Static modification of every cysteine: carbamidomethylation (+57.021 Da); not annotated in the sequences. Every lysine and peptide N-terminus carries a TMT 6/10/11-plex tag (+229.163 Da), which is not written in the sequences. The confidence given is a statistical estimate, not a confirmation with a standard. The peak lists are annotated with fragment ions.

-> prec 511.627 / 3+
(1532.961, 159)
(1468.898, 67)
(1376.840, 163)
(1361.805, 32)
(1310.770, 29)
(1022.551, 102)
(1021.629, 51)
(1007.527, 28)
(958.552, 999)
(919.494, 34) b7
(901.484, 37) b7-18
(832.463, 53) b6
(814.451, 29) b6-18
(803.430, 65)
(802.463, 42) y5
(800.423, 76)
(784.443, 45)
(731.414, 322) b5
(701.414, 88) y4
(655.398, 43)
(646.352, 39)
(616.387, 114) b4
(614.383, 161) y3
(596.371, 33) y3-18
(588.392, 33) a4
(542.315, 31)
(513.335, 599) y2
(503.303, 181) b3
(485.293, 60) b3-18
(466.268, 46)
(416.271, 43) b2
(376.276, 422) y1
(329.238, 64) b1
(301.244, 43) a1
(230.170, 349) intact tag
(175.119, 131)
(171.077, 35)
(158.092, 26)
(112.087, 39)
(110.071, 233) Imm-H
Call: VSSLDTSTHK
Confidence in the match: very high
Theoretical neutral mass: 1531.8612 Da | Matched intensity: 57% | Residues whose order the peaks leave open: none

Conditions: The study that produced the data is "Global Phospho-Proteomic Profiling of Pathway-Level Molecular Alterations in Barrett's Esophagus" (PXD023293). The sample analysed here came from Homo sapiens. Sample conditions: material: esophageal biopsy; multiplexed: Barrett's esophagus, paired adjacent normal and non-Barrett's control biopsies. The protein sample was treated with trypsin for digestion. Spectra were acquired on Q Exactive HF-X. Where isotope peaks gave a fragment's charge, it was converted to its singly charged m/z.